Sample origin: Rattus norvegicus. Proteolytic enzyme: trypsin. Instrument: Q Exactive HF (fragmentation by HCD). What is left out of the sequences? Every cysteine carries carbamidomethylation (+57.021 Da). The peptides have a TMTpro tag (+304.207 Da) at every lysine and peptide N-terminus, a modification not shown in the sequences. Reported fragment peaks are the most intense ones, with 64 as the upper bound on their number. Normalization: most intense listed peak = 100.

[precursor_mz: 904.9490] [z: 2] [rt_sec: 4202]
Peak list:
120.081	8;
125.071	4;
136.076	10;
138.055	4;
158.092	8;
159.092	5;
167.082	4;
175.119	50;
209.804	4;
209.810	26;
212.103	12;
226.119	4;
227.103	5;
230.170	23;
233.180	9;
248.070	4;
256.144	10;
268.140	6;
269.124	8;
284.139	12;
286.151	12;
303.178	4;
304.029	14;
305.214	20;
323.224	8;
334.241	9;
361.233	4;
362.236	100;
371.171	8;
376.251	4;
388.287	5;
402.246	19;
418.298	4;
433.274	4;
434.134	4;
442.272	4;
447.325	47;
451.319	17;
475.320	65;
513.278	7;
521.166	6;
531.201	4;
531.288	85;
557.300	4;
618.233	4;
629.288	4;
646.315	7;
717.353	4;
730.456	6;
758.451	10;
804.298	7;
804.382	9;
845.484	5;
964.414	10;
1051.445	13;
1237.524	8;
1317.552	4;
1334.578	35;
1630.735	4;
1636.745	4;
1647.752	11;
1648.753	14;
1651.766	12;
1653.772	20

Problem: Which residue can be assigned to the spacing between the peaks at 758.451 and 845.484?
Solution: The gap equals 87.033 and corresponds to serine (S), which has a residue mass of 87.032.

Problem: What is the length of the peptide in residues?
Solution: Residues: 13.

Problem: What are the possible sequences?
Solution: GLPWSCSADEVQR
How sure: 0.99

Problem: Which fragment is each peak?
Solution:
158.092 → y1-NH3
159.092 → W immonium
175.119 → y1
248.070 → internal SC
256.144 → internal PW-CO
284.139 → internal PW
286.151 → y2-NH3
303.178 → y2
305.214 → cleaved tag
334.241 → a1
362.236 → b1
371.171 → internal PWS
402.246 → y3
434.134 → internal CSAD
447.325 → a2
475.320 → b2
513.278 → y4-H2O
531.201 → internal PWSC
531.288 → y4
618.233 → internal PWSCS
629.288 → y5-NH3
646.315 → y5
717.353 → y6
730.456 → a4
758.451 → b4
804.382 → y7
845.484 → b5
964.414 → y8
1051.445 → y9
1237.524 → y10
1317.552 → y11-NH3
1334.578 → y11

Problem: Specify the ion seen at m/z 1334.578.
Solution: It is y11 at m/z 1334.578: the last 11 residues (PWSCSADEVQR), charge 1+.